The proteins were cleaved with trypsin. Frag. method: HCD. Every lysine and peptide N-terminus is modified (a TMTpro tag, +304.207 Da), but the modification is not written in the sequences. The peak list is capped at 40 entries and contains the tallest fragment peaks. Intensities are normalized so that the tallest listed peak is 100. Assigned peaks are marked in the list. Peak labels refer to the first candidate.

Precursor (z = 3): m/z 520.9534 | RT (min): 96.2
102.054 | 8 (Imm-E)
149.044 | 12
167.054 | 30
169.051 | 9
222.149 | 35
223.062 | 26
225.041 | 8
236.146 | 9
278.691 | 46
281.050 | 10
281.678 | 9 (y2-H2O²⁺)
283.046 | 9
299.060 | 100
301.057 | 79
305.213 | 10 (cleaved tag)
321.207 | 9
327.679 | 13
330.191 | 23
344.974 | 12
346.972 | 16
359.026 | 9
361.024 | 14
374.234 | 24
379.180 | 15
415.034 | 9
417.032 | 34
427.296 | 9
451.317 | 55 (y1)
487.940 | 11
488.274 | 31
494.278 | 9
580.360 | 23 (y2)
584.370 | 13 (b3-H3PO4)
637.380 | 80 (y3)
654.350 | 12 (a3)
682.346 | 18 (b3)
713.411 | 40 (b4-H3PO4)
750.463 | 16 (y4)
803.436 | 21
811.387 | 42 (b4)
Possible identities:
1) S[+79.9663]PLELGEK, 99%
PTMs: phosphorylation on S1
Chemical formula: C54[13C]14H116N11[15N]4O23P
Theoretical neutral mass: 1559.8457 Da
Precursor error: -4.7 ppm
Bonds covered: 5 of 7
Residues whose order the peaks leave open: S1-L3